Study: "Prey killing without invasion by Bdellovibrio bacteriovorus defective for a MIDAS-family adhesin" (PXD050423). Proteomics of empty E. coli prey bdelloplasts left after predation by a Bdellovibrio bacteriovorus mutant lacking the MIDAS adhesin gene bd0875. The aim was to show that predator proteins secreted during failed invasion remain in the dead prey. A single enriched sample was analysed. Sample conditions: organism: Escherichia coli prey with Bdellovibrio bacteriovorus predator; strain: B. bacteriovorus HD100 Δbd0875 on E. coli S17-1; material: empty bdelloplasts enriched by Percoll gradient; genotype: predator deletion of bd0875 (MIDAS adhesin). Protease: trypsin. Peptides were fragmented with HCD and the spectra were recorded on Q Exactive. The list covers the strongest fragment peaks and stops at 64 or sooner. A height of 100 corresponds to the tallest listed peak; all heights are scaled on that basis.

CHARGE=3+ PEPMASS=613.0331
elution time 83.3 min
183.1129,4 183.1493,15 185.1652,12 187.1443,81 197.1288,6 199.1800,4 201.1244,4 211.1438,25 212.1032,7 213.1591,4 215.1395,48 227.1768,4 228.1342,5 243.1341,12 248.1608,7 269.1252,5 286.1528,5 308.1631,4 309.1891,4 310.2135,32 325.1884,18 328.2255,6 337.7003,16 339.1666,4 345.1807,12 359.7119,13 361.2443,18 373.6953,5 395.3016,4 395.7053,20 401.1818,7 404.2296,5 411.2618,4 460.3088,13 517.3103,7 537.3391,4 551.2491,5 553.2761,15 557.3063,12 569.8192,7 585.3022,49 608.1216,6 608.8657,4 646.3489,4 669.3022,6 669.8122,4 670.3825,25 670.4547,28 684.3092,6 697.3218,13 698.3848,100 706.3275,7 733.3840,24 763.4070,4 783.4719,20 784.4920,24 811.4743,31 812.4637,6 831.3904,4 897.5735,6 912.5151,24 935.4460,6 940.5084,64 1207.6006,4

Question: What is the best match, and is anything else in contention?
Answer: ERDLALIEINPLVITK
Confidence: 99%

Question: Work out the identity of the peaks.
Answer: 698.3848 b6, 940.5084 b8, 585.3022 b5, 310.2135 int PLV, 811.4743 b7, 670.4547 y6, 784.4920 y7, 912.5151 a8, 783.4719 a7, 325.1884 int INP, 361.2443 y3, 460.3088 y4, 557.3063 a5, 248.1608 y2, 401.1818 b3, 897.5735 y8, 269.1252 b2-NH3, 286.1528 b2

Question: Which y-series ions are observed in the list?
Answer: y2, y3, y4, y6, y7 and y8.

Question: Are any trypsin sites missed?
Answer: 1, namely after R2.

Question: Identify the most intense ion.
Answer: Assignment for m/z 698.3848: b6, i.e. the first 6 residues (ERDLAL), charge 1+.